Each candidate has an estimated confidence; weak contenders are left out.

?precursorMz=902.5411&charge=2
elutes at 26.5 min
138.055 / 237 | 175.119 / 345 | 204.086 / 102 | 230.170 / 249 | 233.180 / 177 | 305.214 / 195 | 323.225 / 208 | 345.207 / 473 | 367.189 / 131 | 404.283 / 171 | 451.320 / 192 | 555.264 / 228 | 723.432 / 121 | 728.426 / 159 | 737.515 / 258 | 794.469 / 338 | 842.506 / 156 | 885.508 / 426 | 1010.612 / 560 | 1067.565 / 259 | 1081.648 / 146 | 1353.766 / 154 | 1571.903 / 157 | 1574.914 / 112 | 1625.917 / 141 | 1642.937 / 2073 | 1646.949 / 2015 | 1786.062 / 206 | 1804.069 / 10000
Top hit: (tmtpro)-K(tmtpro)SADAGSQK(tmtpro), probability 90%
Modified residues: a TMTpro tag on the N-terminus, a TMTpro tag on K1 and a TMTpro tag on K9; Calculated mass: 1803.0672 Da; Precursor mass error: +0.2 ppm; Intensity explained: 61%; Species: Rattus norvegicus; Order not fixed by the main ion series: S2-D4, G6-Q8
Assigned peaks:
451.320	y1
723.432	y4
794.469	y5
1067.565	y8
737.515	b1
1010.612	b4
1081.648	b5
1353.766	b8
1804.069	p
305.214	tag ion

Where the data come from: Sample organism: Rattus norvegicus. Sample conditions: material: hippocampus; time: aged (70 weeks old at start); tmt mix: ethanol gavage and water gavage rats; fraction: 10. Enzyme: trypsin. The peptides were measured on Q Exactive HF.